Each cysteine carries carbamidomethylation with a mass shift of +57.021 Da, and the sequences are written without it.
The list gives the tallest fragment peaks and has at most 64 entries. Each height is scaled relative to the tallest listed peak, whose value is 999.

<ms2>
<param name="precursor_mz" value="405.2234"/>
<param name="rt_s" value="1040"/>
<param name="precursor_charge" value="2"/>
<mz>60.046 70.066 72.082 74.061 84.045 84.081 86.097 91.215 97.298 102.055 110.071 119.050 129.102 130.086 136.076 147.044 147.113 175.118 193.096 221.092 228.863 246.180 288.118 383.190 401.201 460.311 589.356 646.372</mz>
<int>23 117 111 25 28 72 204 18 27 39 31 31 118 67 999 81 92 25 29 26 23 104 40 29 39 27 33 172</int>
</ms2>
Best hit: YGETIVK (very high)
Chemical formula: C37H60N8O12
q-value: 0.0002
Order taken from the database: T4-I5
Peaks accounted for:
72.082,Imm-V
74.061,Imm-T
84.045,Imm-E-H2O
84.081,Imm-K-NH3
86.097,Imm-L/I
102.055,Imm-E
129.102,y1-H2O
130.086,y1-NH3
136.076,Imm-Y
147.113,y1
193.096,a2
221.092,b2
246.180,y2
288.118,GET internal
401.201,GETI internal
460.311,y4
589.356,y5
646.372,y6

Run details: The sample was sourced from Caulobacter vibrioides. The sample: strain: NA1000 derivative; material: cells; extract: anti-FLAG co-immunoprecipitation after formaldehyde crosslinking. Protease: trypsin. The peptide ions were fragmented by HCD; the mass spectrometer was Q Exactive Plus.